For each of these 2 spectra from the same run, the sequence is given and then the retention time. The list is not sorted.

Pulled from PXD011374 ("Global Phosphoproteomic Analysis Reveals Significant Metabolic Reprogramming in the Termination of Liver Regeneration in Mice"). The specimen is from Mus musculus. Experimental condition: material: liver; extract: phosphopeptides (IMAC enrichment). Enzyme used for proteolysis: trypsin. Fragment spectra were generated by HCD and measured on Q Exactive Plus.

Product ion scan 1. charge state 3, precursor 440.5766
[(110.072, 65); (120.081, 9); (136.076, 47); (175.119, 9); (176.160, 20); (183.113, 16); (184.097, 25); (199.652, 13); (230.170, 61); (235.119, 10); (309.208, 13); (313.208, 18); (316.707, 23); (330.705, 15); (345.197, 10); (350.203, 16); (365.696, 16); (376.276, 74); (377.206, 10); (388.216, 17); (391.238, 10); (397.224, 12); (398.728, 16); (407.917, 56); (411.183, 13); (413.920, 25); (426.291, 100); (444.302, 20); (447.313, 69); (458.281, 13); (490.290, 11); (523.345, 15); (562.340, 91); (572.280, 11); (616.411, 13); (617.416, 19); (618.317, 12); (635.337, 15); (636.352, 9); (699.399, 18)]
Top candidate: (tmt)-T(ph)LPHDAK(tmt) (0.99)
Ions assigned:
imm. H 110.072
tag ion 230.170
int(PH) 235.119
b_4-H3PO4^2 330.705
y_4^2 350.203
y_1 376.276
b_5-H3PO4^2 388.216
y_5^2 398.728
precursor-H3PO4^3 407.917
b_1 411.183
b_2-H3PO4 426.291
y_2 447.313
b_3-H3PO4 523.345
y_3 562.340
y_4 699.399
Recorded at 33.3 min

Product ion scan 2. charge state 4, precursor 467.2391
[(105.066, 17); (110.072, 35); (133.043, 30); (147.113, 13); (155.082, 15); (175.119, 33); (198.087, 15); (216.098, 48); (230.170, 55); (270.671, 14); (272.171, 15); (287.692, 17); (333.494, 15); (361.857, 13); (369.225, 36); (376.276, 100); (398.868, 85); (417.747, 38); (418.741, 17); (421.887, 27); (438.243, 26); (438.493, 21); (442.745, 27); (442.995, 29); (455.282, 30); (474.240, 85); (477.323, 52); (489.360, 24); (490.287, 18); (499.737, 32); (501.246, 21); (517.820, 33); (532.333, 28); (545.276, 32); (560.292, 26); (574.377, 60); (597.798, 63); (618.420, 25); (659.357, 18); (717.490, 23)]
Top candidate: (tmt)-EDAC(cam)HRLT(ph)PTK(tmt) (0.99)
Ions assigned:
imm. H 110.072
imm. C(cam) 133.043
tag ion 230.170
y_3^2 287.692
b_6^3 333.494
y_1 376.276
precursor-H3PO4^4 442.745
precursor-H3PO4^4 iso1 442.995
b_2 474.240
y_2 477.323
b_6^2 499.737
y_7-H3PO4^2 532.333
b_3 545.276
y_3 574.377
b_8-H3PO4^2 597.798
Recorded at 28.9 min